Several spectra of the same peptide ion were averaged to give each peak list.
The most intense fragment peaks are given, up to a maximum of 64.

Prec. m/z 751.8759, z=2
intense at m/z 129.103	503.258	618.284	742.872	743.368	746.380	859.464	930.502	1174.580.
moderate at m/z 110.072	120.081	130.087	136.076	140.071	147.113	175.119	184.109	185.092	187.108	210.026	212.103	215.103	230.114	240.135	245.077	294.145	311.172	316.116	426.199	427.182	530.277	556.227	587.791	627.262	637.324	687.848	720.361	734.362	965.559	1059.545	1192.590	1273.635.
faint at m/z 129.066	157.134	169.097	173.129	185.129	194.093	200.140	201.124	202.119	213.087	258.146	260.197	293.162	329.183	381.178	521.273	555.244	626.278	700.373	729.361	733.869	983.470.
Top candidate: QTVDEALKDAQT[+27.9949]R (99%)
Formula: C61H103N19O25
Protein match: Maltose/maltodextrin-binding periplasmic protein (malE, P0AEX9)
Position in protein: 381-393
Order not fixed by the main ion series: A10-T12
Fragment assignments:
- 743.368: p-NH3++
- 503.258: y4
- 746.380: y6
- 742.872: p-H2O++
- 1174.580: y10
- 618.284: y5
- 859.464: y7
- 930.502: y8
- 175.119: y1
- 212.103: b2-H2O
- 1059.545: y9
- 245.077: internal-DE
- 427.182: b4-NH3
- 1273.635: y11
- 230.114: b2
- 426.199: b4-H2O
- 311.172: b3-H2O
- 316.116: internal-DEA
- 556.227: b5-NH3
- 587.791: y10++
- 637.324: y11++
- 187.108: internal-VD-CO
- 530.277: y9++
- 687.848: y12++
- 215.103: internal-VD
- 627.262: b6-NH3
- 202.119: a2
- 213.087: b2-NH3
- 555.244: b5-H2O
- 521.273: y9-H2O++
- 173.129: internal-TV-CO
- 157.134: internal-AL-CO
- 626.278: b6-H2O
- 329.183: b3
- 983.470: b9-NH3
- 729.361: y6-NH3
- 201.124: internal-TV
- 185.129: internal-AL

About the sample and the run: In terms of species, the sample is from Escherichia coli. Fragmentation method: HCD.